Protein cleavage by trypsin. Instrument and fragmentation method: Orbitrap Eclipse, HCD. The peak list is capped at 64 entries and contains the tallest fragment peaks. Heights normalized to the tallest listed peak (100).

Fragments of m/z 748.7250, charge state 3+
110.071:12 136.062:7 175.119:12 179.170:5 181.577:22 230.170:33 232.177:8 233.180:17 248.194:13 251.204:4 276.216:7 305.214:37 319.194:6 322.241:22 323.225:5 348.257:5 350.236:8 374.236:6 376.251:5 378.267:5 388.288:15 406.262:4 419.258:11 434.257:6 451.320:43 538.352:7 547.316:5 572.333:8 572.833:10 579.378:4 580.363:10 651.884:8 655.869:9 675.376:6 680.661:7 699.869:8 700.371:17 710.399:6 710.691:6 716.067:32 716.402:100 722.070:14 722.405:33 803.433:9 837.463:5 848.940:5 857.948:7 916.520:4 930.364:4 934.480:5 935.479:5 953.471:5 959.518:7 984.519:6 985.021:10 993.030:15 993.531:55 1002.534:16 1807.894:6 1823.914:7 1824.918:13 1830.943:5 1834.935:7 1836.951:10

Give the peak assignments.
y(1): 451.320
intact tag: 305.214
parent-H3PO4+++: 716.067
b(1): 419.258
y(2): 580.363
b(7)++ 13C: 572.833
b(4): 803.433
b(7)++: 572.333
b(3): 675.376
y(12)-H2O: 1807.894
b(2): 547.316
y(4): 837.463
b(5): 916.520

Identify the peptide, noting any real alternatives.
[TMTpro]-NQQQIARPS[Phospho]QEEK[TMTpro]
Estimated probability: 99%

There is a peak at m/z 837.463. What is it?
m/z 837.463 is y(4): the last 4 residues (QEEK), charge 1+.

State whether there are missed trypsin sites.
Zero.

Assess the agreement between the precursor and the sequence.
The calculated m/z is 748.7258, so the error is -1.1 ppm.

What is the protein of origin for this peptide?
Nuclear receptor corepressor 1 (Ncor1, E9Q8K6), residues 503 to 515.